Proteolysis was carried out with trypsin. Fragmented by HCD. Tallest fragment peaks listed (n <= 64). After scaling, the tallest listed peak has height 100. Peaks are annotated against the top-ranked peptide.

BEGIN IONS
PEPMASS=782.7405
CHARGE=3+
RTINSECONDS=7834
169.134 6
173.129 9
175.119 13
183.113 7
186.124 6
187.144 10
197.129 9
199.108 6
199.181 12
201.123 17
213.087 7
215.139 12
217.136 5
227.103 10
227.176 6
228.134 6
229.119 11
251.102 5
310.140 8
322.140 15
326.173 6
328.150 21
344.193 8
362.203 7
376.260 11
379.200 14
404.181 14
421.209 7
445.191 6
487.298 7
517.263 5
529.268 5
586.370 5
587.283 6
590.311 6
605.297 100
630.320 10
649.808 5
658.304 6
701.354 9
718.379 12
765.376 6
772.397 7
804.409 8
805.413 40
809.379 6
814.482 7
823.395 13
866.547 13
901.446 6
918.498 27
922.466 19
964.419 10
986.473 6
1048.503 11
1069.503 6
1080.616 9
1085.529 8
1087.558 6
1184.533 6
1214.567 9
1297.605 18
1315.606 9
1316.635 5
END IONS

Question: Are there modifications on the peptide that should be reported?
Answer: Negative.

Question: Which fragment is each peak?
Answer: {"187.144": "int(TI-CO)", "197.129": "int(TI-H2O)", "199.108": "int(PE-CO)", "199.181": "int(LL-CO)", "201.123": "a2", "215.139": "int(TI)", "227.103": "int(PE)", "227.176": "int(LL)", "229.119": "b2", "310.140": "int(PET-H2O)", "328.150": "int(PET)", "379.200": "y3", "445.191": "b4", "587.283": "y5-H2O", "605.297": "y5", "649.808": "b11-NH3++", "658.304": "b11++", "701.354": "y6-NH3", "718.379": "y6", "805.413": "y7", "823.395": "b7", "918.498": "y8", "922.466": "b8", "1085.529": "b9", "1214.567": "b10", "1297.605": "b11-H2O", "1315.606": "b11"}

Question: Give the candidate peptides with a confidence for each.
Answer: LDDTIQHVYETLLSIPETMK, 90%

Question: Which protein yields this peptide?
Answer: Sperm-associated antigen 5 (Spag5, Q7TME2), residues 1133 to 1152.

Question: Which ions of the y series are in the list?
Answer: y3, y5, y6, y7 and y8.